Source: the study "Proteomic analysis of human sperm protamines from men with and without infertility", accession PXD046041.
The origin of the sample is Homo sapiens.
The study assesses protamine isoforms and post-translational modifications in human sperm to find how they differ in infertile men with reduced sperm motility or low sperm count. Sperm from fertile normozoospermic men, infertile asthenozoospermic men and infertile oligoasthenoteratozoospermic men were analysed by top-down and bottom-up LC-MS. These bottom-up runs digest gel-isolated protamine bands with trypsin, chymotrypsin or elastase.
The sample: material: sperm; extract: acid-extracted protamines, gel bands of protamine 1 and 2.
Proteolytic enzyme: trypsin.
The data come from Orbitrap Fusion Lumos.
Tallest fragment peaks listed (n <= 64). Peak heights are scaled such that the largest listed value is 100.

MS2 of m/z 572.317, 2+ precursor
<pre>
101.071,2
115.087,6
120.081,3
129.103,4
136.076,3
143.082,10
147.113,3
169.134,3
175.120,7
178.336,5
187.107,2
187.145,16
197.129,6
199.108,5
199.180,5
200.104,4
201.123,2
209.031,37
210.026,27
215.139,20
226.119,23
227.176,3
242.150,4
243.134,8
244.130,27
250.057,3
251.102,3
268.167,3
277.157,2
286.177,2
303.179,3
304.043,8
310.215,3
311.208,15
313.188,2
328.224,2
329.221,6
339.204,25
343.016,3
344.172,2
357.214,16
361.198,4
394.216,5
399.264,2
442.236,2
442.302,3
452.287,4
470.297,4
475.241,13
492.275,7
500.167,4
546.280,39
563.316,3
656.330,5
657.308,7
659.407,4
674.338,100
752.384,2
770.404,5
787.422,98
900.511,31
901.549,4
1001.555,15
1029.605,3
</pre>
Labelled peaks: 175.120 = y1 | 361.198 = y2 | 475.241 = y3 | 546.280 = y4 | 674.338 = y5 | 787.422 = y6 | 394.216 = y6²⁺ | 900.511 = y7 | 1001.555 = y8 | 143.082 = b2 | 244.130 = b3 | 357.214 = b4 | 470.297 = b5 | 344.172 = y2-NH3 | 657.308 = y5-NH3 | 770.404 = y6-NH3 | 492.275 = y8-H2O²⁺ | 226.119 = b3-H2O | 339.204 = b4-H2O | 452.287 = b5-H2O | 115.087 = a2 | 329.221 = a4 | 442.302 = a5 | 563.316 = precursor-H2O²⁺ | 187.145 = int(TL-CO) | 197.129 = int(TL-H2O) | 199.180 = int(LI-CO) | 200.104 = int(QA) | 215.139 = int(TL) | 227.176 = int(LI) | 242.150 = int(IQ) | 268.167 = int(ATL-H2O) | 286.177 = int(ATL) | 310.215 = int(TLI-H2O) | 313.188 = int(IQA) | 328.224 = int(TLI) | 399.264 = int(ATLI) | 101.071 = Q immonium
Best match: AATLIQANWR (0.99)
Elemental formula: C51H82N16O14; Intensity explained: 76%; Bonds covered: 8 of 9; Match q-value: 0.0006; Protein match: IQ domain-containing protein N (IQCN, Q9H0B3); Observed mass: 1142.619 Da; Order taken from the database: none